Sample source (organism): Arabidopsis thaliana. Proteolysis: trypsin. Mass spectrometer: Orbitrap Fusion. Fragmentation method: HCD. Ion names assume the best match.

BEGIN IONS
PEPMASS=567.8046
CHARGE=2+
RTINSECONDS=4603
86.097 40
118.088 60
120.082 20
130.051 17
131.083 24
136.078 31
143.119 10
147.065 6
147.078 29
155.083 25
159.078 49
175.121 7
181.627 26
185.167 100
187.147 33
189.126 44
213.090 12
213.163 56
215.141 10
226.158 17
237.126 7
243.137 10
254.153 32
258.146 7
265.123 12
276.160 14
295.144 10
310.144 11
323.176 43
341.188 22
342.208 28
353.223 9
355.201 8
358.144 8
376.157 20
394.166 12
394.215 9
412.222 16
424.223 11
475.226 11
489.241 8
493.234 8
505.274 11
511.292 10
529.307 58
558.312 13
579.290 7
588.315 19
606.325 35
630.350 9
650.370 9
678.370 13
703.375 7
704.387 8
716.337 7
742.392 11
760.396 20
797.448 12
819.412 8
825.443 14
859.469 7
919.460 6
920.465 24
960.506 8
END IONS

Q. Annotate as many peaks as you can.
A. y(1)+ +V at 118.088; y(2)+ +A at 189.126; y(3)+ +S at 276.160; y(6)+ +PGV at 529.307; y(7)+ +T at 630.350; b(2)+ +VI at 213.163; b(3)+ +E at 342.208; b(4)+ +Y at 505.274; b(5)+ +T at 606.325; b(6)+ +P at 703.375; b(7)+ +G at 760.396; b(8)+ +V at 859.469; y(3)-H2O+ at 258.146; y(6)-H2O+ at 511.292; b(5)-H2O+ at 588.315; b(7)-H2O+ at 742.392; a(2)+ at 185.167; SA-CO internal at 131.083; PG internal at 155.083; SA internal at 159.078; IE-CO internal at 215.141; YT-CO internal at 237.126; IE internal at 243.137; PGV internal at 254.153; YT internal at 265.123; PGVS internal at 341.188; TPGV internal at 355.201; EYT-H2O internal at 376.157; EYT internal at 394.166; PGVSA internal at 412.222; Imm-L/I at 86.097; Imm-Y at 136.078

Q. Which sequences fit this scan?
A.
- VIEYTPGVSAV [99%]

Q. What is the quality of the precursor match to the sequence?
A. Since the calculated m/z is 567.8057, the error works out to -1.9 ppm.